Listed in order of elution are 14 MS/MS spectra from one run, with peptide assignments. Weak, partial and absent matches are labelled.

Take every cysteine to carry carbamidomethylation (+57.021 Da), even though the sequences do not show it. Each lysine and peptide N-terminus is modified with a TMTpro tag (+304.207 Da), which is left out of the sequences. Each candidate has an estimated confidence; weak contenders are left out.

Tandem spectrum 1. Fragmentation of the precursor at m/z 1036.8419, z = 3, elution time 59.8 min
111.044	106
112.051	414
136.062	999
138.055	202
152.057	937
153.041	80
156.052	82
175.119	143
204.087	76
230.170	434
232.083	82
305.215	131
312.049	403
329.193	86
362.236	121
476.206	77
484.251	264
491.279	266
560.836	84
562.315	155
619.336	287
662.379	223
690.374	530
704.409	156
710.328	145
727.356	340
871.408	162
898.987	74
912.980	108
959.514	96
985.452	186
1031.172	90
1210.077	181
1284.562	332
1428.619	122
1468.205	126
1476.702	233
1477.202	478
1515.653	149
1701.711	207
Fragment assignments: no ion series assigned
Sequences that fit: no confident match

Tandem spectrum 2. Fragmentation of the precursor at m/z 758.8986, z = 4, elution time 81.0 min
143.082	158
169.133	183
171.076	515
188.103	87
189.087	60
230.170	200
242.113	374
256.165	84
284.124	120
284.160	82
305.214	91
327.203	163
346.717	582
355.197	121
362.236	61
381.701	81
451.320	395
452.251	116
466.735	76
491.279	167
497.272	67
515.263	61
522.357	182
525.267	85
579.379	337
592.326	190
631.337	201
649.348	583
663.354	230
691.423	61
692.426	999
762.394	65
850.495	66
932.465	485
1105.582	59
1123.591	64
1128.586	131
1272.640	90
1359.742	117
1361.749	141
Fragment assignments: 451.320 [y1] | 522.357 [y2] | 579.379 [y3] | 692.426 [y4] | 346.717 [y4²⁺] | 850.495 [y6] | 1123.591 [y9] | 362.236 [b1] | 491.279 [b2] | 592.326 [b3] | 649.348 [b4] | 762.394 [b5] | 932.465 [b7] | 1128.586 [b9] | 1272.640 [b11] | 1105.582 [y9-H2O] | 631.337 [b4-H2O] | 143.082 [int GP[+15.9949]-CO] | 171.076 [int GP[+15.9949]] | 242.113 [int P[+15.9949]GA] | 284.124 [int GP[+15.9949]P[+15.9949]] | 284.160 [int P[+15.9949]GL] | 355.197 [int LP[+15.9949]GA] | 525.267 [int P[+15.9949]GLP[+15.9949]GA] | 305.214 [tag ion]
Sequences that fit:
1. GETGP[+15.9949]P[+15.9949]GPVGSP[+15.9949]GLP[+15.9949]GAIGTDGTP[+15.9949]GAK - medium

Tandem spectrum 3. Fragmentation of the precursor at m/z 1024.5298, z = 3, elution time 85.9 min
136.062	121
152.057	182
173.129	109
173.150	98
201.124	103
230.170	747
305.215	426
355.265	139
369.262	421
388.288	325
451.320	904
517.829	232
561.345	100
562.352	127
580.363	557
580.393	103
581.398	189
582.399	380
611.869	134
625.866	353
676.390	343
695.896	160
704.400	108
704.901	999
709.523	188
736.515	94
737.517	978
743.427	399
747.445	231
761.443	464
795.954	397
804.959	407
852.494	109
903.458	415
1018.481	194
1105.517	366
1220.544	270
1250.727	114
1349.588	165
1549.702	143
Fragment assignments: 451.320 [y1] | 580.363 [y2] | 743.427 [y3] | 903.458 [y4] | 1018.481 [y5] | 1105.517 [y6] | 1220.544 [y7] | 1349.588 [y8] | 1549.702 [y10] | 737.517 [b1] | 369.262 [b1²⁺] | 517.829 [b4²⁺] | 561.345 [b5²⁺] | 1250.727 [b6] | 625.866 [b6²⁺] | 676.390 [b7²⁺] | 704.901 [b8²⁺] | 761.443 [b9²⁺] | 804.959 [b10²⁺] | 562.352 [y2-H2O] | 695.896 [b8-H2O²⁺] | 795.954 [b10-H2O²⁺] | 852.494 [b11-H2O²⁺] | 709.523 [a1] | 173.129 [int LS-CO] | 201.124 [int LS] | 305.215 [tag ion]
Sequences that fit:
1. KPAESETGLSLEDSDCYEK selected as M+1 - high
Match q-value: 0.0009; Residues whose order the peaks leave open: P2-E4

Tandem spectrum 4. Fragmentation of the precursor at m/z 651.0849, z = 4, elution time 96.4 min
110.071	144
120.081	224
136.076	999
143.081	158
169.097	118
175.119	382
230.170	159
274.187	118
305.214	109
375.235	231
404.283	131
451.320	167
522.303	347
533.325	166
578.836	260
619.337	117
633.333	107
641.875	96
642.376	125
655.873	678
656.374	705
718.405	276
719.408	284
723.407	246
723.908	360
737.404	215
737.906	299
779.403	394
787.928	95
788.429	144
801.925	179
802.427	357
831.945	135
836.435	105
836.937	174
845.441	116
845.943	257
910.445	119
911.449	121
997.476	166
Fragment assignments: 175.119 [y1] | 274.187 [y2] | 375.235 [y3] | 522.303 [y4] | 779.403 [y6] | 910.445 [y7] | 997.476 [y8] | 404.283 [b1] | 533.325 [b2] | 578.836 [b8²⁺] | 655.873 [b10²⁺] | 737.404 [b11²⁺] | 801.925 [b12²⁺] | 845.441 [b13²⁺] | 633.333 [y5-NH3] | 836.435 [b13-H2O²⁺] | 120.081 [imm. F] | 136.076 [imm. Y] | 305.214 [tag ion] | 656.374 [b10²⁺ 13C] | 737.906 [b11²⁺ 13C] | 802.427 [b12²⁺ 13C] | 836.937 [b13-H2O²⁺ 13C] | 845.943 [b13²⁺ 13C] | 911.449 [y7 13C]
Sequences that fit:
1. VELAGRPEPGYESMEQFTVR selected as M+2 - high
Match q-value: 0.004; Residues whose order the peaks leave open: L3-E8, P9-G10, E15-Q16

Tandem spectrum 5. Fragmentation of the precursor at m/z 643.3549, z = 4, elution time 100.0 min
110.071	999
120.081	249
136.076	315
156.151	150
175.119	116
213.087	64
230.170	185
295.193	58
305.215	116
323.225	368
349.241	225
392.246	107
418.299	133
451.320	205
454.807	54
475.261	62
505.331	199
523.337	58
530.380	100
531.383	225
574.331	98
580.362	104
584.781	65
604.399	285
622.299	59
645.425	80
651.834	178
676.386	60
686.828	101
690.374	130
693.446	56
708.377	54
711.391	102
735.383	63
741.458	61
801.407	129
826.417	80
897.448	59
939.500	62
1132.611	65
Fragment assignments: 451.320 [y1] | 580.362 [y2] | 693.446 [y3] | 651.834 [b10²⁺] | 708.377 [b11²⁺] | 801.407 [b13²⁺] | 136.076 [imm. Y] | 305.215 [tag ion]
Sequences that fit:
1. ARPVDDGGTEIEGYILEK - fairly high
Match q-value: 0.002; Peptide ends: one end was not made by the enzyme; Residues whose order the peaks leave open: A1-E10, E12-G13, Y14-I15

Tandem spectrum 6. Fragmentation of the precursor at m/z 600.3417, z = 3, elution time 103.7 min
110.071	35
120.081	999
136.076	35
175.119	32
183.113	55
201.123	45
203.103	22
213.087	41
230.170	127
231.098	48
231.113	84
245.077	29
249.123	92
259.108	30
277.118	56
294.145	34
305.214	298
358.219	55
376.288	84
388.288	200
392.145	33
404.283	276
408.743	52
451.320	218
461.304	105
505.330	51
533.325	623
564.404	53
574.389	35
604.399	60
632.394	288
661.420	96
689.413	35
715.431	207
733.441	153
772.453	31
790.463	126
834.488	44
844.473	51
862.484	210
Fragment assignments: 451.320 [y1] | 564.404 [y2] | 661.420 [y3] | 790.463 [y4] | 404.283 [b1] | 533.325 [b2] | 632.394 [b3] | 733.441 [b4] | 862.484 [b5] | 772.453 [y4-H2O] | 715.431 [b4-H2O] | 844.473 [b5-H2O] | 376.288 [a1] | 505.330 [a2] | 604.399 [a3] | 834.488 [a5] | 183.113 [int VT-H2O] | 201.123 [int VT] | 203.103 [int TE-CO] | 213.087 [int TE-H2O] | 231.098 [int TE] | 249.123 [int EF-CO] | 259.108 [int EF-H2O] | 277.118 [int EF] | 120.081 [imm. F] | 305.214 [tag ion]
Sequences that fit:
1. VEVTEFED[-18.0106]IK - fairly high
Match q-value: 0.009; Residues whose order the peaks leave open: none

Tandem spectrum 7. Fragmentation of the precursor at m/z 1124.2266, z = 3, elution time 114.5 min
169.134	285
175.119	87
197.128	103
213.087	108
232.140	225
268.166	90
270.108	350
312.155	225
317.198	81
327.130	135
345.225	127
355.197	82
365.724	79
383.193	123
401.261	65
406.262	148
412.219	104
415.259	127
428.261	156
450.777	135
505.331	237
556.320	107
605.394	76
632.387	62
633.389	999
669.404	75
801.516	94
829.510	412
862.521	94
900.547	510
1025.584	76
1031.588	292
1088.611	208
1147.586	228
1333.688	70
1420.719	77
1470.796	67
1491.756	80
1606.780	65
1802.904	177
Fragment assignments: 175.119 [y1] | 232.140 [y2] | 345.225 [y3] | 406.262 [b1] | 505.331 [b2] | 633.389 [b3] | 829.510 [b5] | 900.547 [b6] | 1031.588 [b7] | 1088.611 [b8] | 1470.796 [b12] | 428.261 [y4-H3PO4] | 556.320 [y5-H3PO4] | 669.404 [y6-H3PO4] | 1147.586 [y10-H3PO4] | 1333.688 [y12-H3PO4] | 1420.719 [y13-H3PO4] | 1491.756 [y14-H3PO4] | 1606.780 [y15-H3PO4] | 1802.904 [y17-H3PO4] | 605.394 [a3] | 801.516 [a5] | 169.134 [int PV-CO] | 197.128 [int PV] | 213.087 [int PD] | 268.166 [int PVA] | 270.108 [int GPD] | 312.155 [int PVD] | 327.130 [int GPDG] | 383.193 [int PDGL]
Sequences that fit:
1. TVQPVAMGPDGLPVDASSVSNNYIQT[+79.9663]LGR - high
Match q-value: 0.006; Residues whose order the peaks leave open: P4-V5, P9-L12, P13-T26

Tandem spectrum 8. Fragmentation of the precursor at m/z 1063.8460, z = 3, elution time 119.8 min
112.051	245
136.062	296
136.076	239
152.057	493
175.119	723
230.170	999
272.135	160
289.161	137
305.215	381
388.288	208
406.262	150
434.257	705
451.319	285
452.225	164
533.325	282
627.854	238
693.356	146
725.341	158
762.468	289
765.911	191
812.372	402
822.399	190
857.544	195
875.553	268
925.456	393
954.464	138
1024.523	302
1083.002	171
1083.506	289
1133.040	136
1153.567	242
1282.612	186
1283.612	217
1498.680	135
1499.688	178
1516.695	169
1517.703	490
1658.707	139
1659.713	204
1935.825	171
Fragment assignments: 175.119 [y1] | 289.161 [y2] | 452.225 [y3] | 725.341 [y5] | 812.372 [y6] | 925.456 [y7] | 1024.523 [y8] | 1153.567 [y9] | 1282.612 [y10] | 1498.680 [y12] | 1658.707 [y13] | 434.257 [b1] | 533.325 [b2] | 693.356 [b3] | 822.399 [b4] | 627.854 [b5²⁺] | 765.911 [b7²⁺] | 1083.002 [b12²⁺] | 272.135 [y2-NH3] | 406.262 [a1] | 136.076 [imm. Y] | 305.215 [tag ion] | 1083.506 [b12²⁺ 13C] | 1283.612 [y10 13C] | 1499.688 [y12 13C] | 1659.713 [y13 13C]
Sequences that fit:
1. EVCEKFECSEEEVLSCLYNR selected as M+1 - high
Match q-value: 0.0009; Residues whose order the peaks leave open: F6-E7, S9-E10, C16-L17

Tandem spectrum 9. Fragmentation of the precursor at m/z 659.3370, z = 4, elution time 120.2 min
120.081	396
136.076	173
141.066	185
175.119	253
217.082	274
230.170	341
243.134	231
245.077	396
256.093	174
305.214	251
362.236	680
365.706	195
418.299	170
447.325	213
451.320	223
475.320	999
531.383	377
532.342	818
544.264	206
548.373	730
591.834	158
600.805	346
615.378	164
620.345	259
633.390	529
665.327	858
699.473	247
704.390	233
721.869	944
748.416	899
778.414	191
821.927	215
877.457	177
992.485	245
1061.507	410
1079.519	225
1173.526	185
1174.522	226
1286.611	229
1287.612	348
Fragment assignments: 175.119 [y1] | 778.414 [y13²⁺] | 821.927 [y14²⁺] | 418.299 [b1] | 475.320 [b2] | 532.342 [b3] | 1079.519 [b10] | 447.325 [a2] | 305.214 [tag ion]
Sequences that fit:
1. LGGSGGSN[+0.9840]GSSSGKTDSGGGSRR - medium

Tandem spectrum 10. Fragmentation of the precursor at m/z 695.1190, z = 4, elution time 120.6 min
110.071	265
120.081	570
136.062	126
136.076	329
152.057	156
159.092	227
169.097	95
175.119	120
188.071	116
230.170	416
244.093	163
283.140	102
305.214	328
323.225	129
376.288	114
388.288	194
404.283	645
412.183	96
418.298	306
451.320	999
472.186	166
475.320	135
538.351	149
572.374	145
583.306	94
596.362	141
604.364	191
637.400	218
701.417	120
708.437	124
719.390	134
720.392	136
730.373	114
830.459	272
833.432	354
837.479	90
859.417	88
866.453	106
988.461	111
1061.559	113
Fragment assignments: 451.320 [y1] | 637.400 [y2] | 708.437 [y3] | 837.479 [y4] | 404.283 [b1] | 572.374 [b3] | 701.417 [b4] | 830.459 [b5] | 376.288 [a1] | 283.140 [int PAN] | 412.183 [int EPAN] | 472.186 [int PMNE] | 159.092 [imm. W] | 305.214 [tag ion]
Sequences that fit:
1. VPAEEPANELPMNEIEAWK selected as M+2 - fairly high
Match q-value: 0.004; Residues whose order the peaks leave open: P2-A3, P6-I15

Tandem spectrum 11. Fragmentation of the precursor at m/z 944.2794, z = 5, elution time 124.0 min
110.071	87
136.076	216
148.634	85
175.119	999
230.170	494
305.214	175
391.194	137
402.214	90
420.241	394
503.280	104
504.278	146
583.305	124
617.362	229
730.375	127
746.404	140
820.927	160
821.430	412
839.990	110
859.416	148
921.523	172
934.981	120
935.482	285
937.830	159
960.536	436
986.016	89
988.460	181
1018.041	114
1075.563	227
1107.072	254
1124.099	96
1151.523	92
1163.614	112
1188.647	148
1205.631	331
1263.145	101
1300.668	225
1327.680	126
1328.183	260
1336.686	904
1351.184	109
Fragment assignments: 175.119 [y1] | 504.278 [y4] | 1018.041 [y15²⁺] | 821.430 [b5] | 1205.631 [b9] | 746.404 [b4-H2O] | 136.076 [imm. Y] | 305.214 [tag ion]
Sequences that fit:
1. EQTTGLAAELQQQQAEYEDLMGQKDDLNSQLQESLR selected as M+1 - low

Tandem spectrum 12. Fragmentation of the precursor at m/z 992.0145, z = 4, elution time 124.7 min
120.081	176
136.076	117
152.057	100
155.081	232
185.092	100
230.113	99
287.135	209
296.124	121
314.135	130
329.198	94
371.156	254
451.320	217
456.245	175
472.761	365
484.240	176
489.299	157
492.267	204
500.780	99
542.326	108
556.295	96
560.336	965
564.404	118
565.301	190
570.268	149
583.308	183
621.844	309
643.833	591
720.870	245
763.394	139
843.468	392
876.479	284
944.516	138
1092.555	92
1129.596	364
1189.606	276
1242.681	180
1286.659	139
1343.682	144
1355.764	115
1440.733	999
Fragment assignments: 763.394 [y7] | 876.479 [y8] | 1092.555 [y10] | 1189.606 [y11] | 1286.659 [y12] | 643.833 [y12²⁺] | 1343.682 [y13] | 1440.733 [y14] | 720.870 [y14²⁺] | 489.299 [b2] | 560.336 [b3] | 843.468 [b5] | 944.516 [b6] | 1129.596 [b8] | 1242.681 [b9] | 1355.764 [b10] | 230.113 [y4-NH3²⁺] | 542.326 [b3-H2O] | 155.081 [int PG] | 185.092 [int PS] | 287.135 [int TGQ] | 296.124 [int EPS-H2O] | 314.135 [int EPS] | 371.156 [int PSEG] | 484.240 [int PSEGI] | 570.268 [int PWTGQ] | 583.308 [int PSEGIV]
Sequences that fit:
1. PSAPWTGQIIVTEEEPSEGIVPGPPTDLSVTEATR - fairly high
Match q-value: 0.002; Residues whose order the peaks leave open: P1-S2, P4-W5, G7-Q8, V11-V21, T26-D27, S29-R35

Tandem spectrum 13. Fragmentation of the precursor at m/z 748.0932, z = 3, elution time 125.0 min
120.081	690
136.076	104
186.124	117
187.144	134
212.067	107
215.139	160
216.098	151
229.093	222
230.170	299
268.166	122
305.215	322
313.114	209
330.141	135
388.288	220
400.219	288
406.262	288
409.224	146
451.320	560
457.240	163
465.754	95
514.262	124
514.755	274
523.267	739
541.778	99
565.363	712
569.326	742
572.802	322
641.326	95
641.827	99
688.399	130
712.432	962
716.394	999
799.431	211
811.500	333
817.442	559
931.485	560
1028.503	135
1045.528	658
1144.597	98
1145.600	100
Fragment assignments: 451.320 [y1] | 565.363 [y2] | 712.432 [y3] | 811.500 [y4] | 406.262 [b1] | 569.326 [b2] | 716.394 [b3] | 817.442 [b4] | 931.485 [b5] | 1045.528 [b6] | 1144.597 [b7] | 799.431 [b4-H2O] | 1028.503 [b6-NH3] | 688.399 [a3] | 187.144 [int TL-CO] | 215.139 [int TL] | 216.098 [int TN] | 229.093 [int NN] | 330.141 [int TNN] | 120.081 [imm. F] | 136.076 [imm. Y] | 305.215 [tag ion] | 1145.600 [b7 13C]
Sequences that fit:
1. TYFTNNVATLVFNK selected as M+2 - high
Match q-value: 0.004; Residues whose order the peaks leave open: A8-L10

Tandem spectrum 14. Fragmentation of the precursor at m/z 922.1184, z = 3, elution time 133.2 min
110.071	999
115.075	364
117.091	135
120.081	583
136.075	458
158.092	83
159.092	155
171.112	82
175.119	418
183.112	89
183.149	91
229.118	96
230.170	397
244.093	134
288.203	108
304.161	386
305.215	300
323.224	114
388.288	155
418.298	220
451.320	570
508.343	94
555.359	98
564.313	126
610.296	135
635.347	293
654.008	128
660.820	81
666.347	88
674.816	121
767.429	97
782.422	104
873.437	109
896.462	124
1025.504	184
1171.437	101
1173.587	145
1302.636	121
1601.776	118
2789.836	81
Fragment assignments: 175.119 [y1] | 304.161 [y2] | 873.437 [y7] | 1173.587 [y10] | 1302.636 [y11] | 1601.776 [y14] | 564.313 [b2] | 635.347 [b3] | 782.422 [b4] | 896.462 [b5] | 1025.504 [b6] | 610.296 [b8²⁺] | 674.816 [b9²⁺] | 158.092 [y1-NH3] | 171.112 [int VA] | 244.093 [int NE] | 110.071 [imm. H] | 120.081 [imm. F] | 305.215 [tag ion]
Sequences that fit:
1. CVAFNEHGEIESNVNLQVDER selected as M+1 - high
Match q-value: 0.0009; Residues whose order the peaks leave open: C1-V2, S12-V14, N15-D19

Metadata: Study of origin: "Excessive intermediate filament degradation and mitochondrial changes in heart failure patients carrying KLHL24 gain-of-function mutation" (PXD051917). The sample was obtained from Homo sapiens. Proteolytic enzyme: trypsin. The mass spectrometer used was Orbitrap Exploris 480, with HCD as the fragmentation method.